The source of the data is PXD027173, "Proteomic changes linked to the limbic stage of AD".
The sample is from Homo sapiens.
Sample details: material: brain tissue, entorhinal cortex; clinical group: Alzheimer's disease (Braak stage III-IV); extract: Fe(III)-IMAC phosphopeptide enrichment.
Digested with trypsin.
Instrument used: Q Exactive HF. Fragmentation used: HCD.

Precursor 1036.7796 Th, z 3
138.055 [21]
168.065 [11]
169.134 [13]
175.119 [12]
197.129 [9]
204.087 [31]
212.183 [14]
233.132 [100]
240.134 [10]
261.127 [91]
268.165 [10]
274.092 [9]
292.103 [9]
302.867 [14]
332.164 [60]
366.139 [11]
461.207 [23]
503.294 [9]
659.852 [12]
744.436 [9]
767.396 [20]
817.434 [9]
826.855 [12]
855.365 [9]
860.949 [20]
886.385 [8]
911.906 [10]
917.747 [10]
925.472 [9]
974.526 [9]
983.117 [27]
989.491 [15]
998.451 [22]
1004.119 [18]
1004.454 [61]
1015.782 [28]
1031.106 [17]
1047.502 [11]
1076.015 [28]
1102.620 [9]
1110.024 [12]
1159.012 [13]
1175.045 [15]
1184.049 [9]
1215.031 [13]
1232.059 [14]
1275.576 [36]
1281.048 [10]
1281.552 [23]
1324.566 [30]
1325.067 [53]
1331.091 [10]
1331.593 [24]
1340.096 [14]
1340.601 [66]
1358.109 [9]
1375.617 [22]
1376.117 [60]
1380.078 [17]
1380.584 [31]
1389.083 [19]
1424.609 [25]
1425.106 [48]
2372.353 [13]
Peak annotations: {"175.119": "y1", "197.129": "b2-CH4SO", "233.132": "a2", "261.127": "b2", "268.165": "b3-CH4SO", "332.164": "b3", "461.207": "b4", "503.294": "y4", "659.852": "y11^2+", "744.436": "y6", "767.396": "y13^2+", "974.526": "y8", "989.491": "y17^2+", "1004.119": "precursor-H3PO4^3+", "1004.454": "precursor-H3PO4^3+ 13C", "1031.106": "precursor-NH3^3+", "1102.620": "y9", "1110.024": "y20-H3PO4^2+", "1159.012": "y20^2+", "1215.031": "y21-NH3^2+", "1232.059": "y22-H3PO4^2+", "1275.576": "y23-H3PO4^2+", "1281.048": "y22^2+", "1281.552": "y22^2+ 13C", "1324.566": "y23^2+", "1325.067": "y23^2+ 13C", "1340.096": "y24-H3PO4^2+", "1375.617": "y25-H3PO4^2+", "1376.117": "y25-H3PO4^2+ 13C", "1380.078": "y24-H2O^2+", "1380.584": "y24-NH3^2+", "1389.083": "y24^2+", "1424.609": "y25^2+", "1425.106": "y25^2+ 13C"}
Peptide call: M(ox)LAESDES(ph)GDEESVSQTDKTELQNTLR (0.85); alternatively M(ox)LAESDESGDEES(ph)VSQTDKTELQNTLR (0.10)
The peaks do not settle the modification site.
Modified residues: oxidation on M1 and phosphorylation on S8 | Precursor mass error: +1.4 ppm | Intensity explained: 65% | Cleavages seen: 13 of 26 | From protein: Oxysterol-binding protein 1 (OSBP, P22059) | Protein positions: 186-212 | Organism: Homo sapiens | Residues whose order the peaks leave open: M1-L2, D6-E7, S8-D10, E11-V14, S15-Q16, T17-D18, T20-E21, L22-Q23, N24-L26